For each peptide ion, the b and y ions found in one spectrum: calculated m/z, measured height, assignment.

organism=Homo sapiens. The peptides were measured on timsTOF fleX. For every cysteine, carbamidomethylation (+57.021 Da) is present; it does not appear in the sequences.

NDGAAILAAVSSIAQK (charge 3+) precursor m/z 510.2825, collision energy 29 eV
732.425   156 "y7"
803.462   827 "y8"
874.499   999 "y9"
896.484   203 "b10"
987.583   453 "y10"

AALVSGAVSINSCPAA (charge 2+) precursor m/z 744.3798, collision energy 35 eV
918.435   297 "y9"
983.552   999 "b11"
1046.494   391 "y11"
1070.584   175 "b12"
1133.526   135 "y12"
1230.615   149 "b13"

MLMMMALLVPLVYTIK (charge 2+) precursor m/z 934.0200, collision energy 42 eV
833.513   550 "y7"
932.582   434 "y8"
935.458   999 "b8"
1034.527   203 "b9"
1045.666   912 "y9"
1158.750   811 "y10"

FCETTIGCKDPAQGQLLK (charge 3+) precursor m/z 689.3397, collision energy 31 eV
538.197   38 "b4"
549.241   136 "b9^2+"
690.800   13 "b12^2+"
757.457   20 "y7"
764.911   10 "y14^2+"
809.350   10 "b7"
815.435   19 "y15^2+"
847.369   37 "b15^2+"
854.509   13 "y8"
879.956   999 "y16^2+"
903.911   31 "b16^2+"
959.972   876 "y17^2+"
960.453   70 "b17^2+"
969.380   37 "b8"
969.536   257 "y9"
1097.475   23 "b9"
1097.631   54 "y10"
1212.502   54 "b10"

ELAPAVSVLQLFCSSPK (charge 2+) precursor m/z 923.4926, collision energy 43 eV
838.413   165 "y7"
880.514   215 "b9"
966.471   999 "y8"
1008.572   368 "b10"
1079.555   282 "y9"
1121.656   172 "b11"
1178.624   325 "y10"
1265.656   325 "y11"
1268.725   282 "b12"

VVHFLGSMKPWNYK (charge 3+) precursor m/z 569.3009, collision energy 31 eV
500.276   359 "b9^2+"
754.379   421 "y12^2+"
835.446   999 "y6"
966.487   468 "y7"
1053.519   406 "y8"
1110.540   890 "y9"

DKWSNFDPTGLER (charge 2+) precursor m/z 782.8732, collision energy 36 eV
517.241   856 "b4"
631.283   446 "b5"
778.352   535 "b6"
893.379   518 "b7"
934.463   178 "y8"
1048.506   696 "y9"
1091.479   606 "b9"
1135.538   999 "y10"

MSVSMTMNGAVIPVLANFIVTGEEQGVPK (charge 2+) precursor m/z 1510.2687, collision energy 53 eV
939.373   470 "b9"
944.468   215 "y9"
1010.410   529 "b10"
1109.479   235 "b11"
1156.621   999 "y11"

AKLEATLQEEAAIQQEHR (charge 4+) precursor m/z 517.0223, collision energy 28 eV
541.273   659 "y9^2+"
877.452   976 "b16^2+"
881.459   681 "y7"
952.496   863 "y8"
984.536   522 "b9"
1081.538   999 "y9"

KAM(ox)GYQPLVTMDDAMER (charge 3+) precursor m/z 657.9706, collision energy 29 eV
905.455   696 "b8"
968.381   999 "y8"
1004.523   803 "b9"
1067.450   196 "y9"
1105.571   785 "b10"

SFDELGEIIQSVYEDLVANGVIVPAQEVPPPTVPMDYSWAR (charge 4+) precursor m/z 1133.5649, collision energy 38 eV
479.177   999 "b4"
808.401   104 "y14^2+"
891.409   104 "b8"
1004.494   884 "b9"
1020.996   749 "y18^2+"
1025.451   219 "y8"
1070.530   697 "y19^2+"
1124.519   468 "y9"
1127.072   718 "y20^2+"
1132.552   270 "b10"

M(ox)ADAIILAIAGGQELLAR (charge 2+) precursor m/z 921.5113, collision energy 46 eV
843.468   328 "y8"
914.505   156 "y9"
928.517   203 "b9"
999.554   156 "b10"
1027.589   921 "y10"
1056.576   515 "b11"
1098.627   999 "y11"
1211.711   156 "y12"